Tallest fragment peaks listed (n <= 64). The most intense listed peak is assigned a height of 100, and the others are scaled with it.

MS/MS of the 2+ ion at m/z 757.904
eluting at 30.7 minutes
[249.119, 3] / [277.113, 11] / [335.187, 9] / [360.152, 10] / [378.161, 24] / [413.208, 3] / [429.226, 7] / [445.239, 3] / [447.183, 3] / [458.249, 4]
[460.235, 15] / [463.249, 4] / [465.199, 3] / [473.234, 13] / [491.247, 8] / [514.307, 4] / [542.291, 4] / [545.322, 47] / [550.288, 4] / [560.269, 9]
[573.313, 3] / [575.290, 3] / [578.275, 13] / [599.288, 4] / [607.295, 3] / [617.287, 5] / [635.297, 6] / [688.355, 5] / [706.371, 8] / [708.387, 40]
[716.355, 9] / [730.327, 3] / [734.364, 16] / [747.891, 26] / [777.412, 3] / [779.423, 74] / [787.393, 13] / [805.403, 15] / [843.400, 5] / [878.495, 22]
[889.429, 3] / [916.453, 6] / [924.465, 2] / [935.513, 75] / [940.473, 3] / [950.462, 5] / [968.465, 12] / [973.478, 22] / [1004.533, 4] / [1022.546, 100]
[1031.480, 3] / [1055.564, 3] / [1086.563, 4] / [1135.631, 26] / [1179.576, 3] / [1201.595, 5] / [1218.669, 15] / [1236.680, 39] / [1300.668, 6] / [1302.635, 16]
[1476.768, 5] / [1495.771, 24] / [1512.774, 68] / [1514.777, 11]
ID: IVTDLGEDVLPESK [fairly high]
Mods: none
Elemental formula: C66H111N15O25
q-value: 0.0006
Protein: Lon protease homolog, mitochondrial (PIM1, A0A9W4UK69)
Neutral mass: 1513.793 Da
Annotated peaks:
429.23  b4
460.24  y4
573.31  y5
843.40  b8
916.45  y8
924.47  b9-H2O
973.48  y9
1055.56  b10
1086.56  y10
1201.60  y11
1302.64  y12
1514.78  prec
Looks chimeric with: FETLSGVAYPITSK (2+, m/z 756.90): y3 335.19, b3 378.16, b4 491.25, y5 545.32, b5 578.28, b6 635.30, y6 708.39, b7 734.36, y7 779.42, b8 805.40, y8 878.50, y9 935.51, b9 968.47, y10 1022.55, y11 1135.63, y12 1236.68

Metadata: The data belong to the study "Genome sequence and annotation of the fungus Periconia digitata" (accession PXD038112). Organism(s): Periconia digitata. Sample details: strain: Y3 (CNCM I-4278); material: mycelium. The proteins had been digested by trypsin. Note that the instrument was timsTOF Pro.